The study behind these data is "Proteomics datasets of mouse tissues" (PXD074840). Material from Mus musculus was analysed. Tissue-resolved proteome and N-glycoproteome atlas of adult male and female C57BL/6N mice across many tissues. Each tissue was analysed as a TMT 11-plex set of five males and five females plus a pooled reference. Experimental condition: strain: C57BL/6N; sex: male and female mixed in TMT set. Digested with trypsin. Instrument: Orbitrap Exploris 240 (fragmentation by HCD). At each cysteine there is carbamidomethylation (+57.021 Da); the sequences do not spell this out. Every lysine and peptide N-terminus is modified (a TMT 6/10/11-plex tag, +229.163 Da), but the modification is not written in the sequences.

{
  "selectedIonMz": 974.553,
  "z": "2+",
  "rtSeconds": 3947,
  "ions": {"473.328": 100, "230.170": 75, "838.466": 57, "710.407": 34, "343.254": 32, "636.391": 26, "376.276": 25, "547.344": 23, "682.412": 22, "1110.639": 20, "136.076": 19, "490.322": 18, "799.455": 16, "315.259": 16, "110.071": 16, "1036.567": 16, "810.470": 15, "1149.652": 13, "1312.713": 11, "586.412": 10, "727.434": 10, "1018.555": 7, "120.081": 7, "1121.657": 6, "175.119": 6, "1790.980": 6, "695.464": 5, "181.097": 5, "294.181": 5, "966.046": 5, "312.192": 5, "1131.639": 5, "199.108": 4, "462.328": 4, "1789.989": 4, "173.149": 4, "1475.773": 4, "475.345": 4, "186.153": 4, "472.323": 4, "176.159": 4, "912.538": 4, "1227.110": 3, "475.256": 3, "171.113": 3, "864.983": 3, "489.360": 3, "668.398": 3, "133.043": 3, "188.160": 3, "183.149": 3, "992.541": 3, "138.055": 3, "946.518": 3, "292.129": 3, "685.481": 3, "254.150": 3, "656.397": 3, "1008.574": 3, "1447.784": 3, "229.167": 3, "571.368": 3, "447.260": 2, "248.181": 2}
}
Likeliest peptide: LFGYQPTIYYPK
Assignment confidence: high, 99%
Monoisotopic mass: 1947.0912 Da; Share of listed intensity explained: 83%; Cleavages seen: 10 of 11; Observed mass: 1947.091 Da; Order not fixed by the main ion series: P6-T7
Peak identities:
473.33	y2
230.17	cleaved tag
838.47	b5
710.41	b4
343.25	b1
636.39	y3
376.28	y1
547.34	b3
682.41	a4
1110.64	y7
136.08	Imm-Y
490.32	b2
799.46	y4
315.26	a1
1036.57	b7
810.47	a5
1149.65	b8
1312.71	b9
1018.56	b7-H2O
120.08	Imm-F
1121.66	a8
181.10	internal-PT-H2O
294.18	internal-PTI-H2O
966.05	p-NH3(2+)
312.19	internal-PTI
1131.64	b8-H2O
199.11	internal-PT
462.33	a2
1475.77	b10
912.54	y5
475.26	internal-PTIY
171.11	internal-PT-CO
292.13	internal-YQ
1008.57	a7
1447.78	a10